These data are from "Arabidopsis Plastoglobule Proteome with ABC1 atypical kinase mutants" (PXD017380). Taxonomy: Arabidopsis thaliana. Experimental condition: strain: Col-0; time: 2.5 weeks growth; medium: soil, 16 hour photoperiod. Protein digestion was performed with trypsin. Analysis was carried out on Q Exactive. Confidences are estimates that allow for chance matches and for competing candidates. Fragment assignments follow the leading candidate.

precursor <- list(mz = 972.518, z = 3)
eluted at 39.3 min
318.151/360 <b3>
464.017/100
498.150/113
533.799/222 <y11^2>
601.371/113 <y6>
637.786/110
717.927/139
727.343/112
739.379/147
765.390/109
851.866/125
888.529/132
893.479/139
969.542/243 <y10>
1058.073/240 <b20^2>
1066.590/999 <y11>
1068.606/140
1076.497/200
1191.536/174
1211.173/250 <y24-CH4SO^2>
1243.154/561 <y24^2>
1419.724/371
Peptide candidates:
- GIM[Oxidation]LGADQPVILHM[Oxidation]LDIPPAAEALNGVK | 0.60
- none of these | 0.40
Measured neutral mass: 2914.532 Da